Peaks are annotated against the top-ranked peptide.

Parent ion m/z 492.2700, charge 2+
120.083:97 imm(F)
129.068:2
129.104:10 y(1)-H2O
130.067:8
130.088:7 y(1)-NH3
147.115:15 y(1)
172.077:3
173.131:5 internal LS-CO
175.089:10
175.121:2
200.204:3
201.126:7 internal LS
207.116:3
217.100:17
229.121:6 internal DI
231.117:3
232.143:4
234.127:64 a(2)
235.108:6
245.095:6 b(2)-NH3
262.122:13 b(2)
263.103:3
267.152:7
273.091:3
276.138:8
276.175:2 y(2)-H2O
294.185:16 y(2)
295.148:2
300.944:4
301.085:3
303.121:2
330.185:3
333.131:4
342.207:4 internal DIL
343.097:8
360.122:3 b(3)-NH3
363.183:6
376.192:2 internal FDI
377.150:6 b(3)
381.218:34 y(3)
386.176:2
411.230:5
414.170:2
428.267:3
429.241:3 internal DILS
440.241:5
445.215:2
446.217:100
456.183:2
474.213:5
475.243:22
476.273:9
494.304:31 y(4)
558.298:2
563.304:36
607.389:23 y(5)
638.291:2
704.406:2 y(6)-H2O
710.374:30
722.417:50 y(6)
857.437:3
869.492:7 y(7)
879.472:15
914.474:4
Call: NFDILSFK
Estimated confidence: secure, 99%
Lower-ranked matches: none close
PTMs: none
Calculated monoisotopic mass: 982.5124 Da
Bond coverage: 7 of 7
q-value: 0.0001
Protein: Ribosome maturation factor RimM (rimM, A0AAW9K891)
Location: 61-68
Stretches of unproven order: none
Likely interfering peptide: AGFFSLMGR (2+, m/z 493.26): 129.068 is b(2), 175.121 is y(1), 232.143 is y(2), 276.138 is b(3), 363.183 is y(3), 476.273 is y(4), 563.304 is y(5), 710.374 is y(6)

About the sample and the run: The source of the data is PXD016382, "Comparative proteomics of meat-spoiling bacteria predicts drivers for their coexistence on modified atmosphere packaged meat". The sample: material: bacterial cells; medium: meat simulation medium; time: exponential growth phase. The peptides come from proteins digested with trypsin. Precursors were fragmented using HCD; instrument: Q Exactive HF-X.